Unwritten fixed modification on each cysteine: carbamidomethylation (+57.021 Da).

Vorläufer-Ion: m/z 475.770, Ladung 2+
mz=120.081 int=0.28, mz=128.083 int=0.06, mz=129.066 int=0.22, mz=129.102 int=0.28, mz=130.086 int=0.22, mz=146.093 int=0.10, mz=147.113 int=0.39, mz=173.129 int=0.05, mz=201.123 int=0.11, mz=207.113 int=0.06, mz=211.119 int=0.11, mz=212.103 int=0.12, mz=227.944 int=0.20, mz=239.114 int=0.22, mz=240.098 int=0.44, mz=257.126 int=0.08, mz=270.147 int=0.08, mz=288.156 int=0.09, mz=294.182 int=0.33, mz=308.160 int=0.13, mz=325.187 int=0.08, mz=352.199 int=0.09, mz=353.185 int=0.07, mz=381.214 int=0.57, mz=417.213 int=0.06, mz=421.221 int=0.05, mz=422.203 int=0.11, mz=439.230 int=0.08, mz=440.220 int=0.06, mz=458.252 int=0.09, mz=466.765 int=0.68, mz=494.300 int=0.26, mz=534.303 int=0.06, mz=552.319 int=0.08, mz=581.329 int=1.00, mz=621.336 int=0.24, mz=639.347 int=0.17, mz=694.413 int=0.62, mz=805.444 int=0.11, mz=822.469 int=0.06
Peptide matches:
#1 QQISLSFK, probability 0.99
Elemental formula: C43H71N11O13
Calculated mass: 949.5233 Da
Bonds covered: 7 of 7
Neutral mass: 949.525 Da
Stretches of unproven order: none
Fragment assignments: y5+ at 581.329, parent-H2O++ at 466.765, y6+ at 694.413, y3+ at 381.214, b2-NH3+ at 240.098, y1+ at 147.113, y2+ at 294.182, y1-H2O+ at 129.102, F immonium at 120.081, y4+ at 494.300, b2-H2O+ at 239.114, y1-NH3+ at 130.086, b6-H2O+ at 639.347, int IS at 201.123, y7-NH3+ at 805.444, int SLS at 288.156, b3-H2O+ at 352.199, b5-H2O+ at 552.319, b4-H2O+ at 439.230, int SLS-H2O at 270.147, b2+ at 257.126, b3-NH3+ at 353.185, b4-NH3+ at 440.220, y7+ at 822.469, int IS-CO at 173.129

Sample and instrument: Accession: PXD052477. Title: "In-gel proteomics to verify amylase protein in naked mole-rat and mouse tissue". Species listed for the study: Mus musculus and Heterocephalus glaber. Experimental condition: extract: in-gel tryptic digest. Cleavage enzyme: trypsin. The measurements used Orbitrap Exploris 480 as the mass spectrometer and HCD for fragmentation.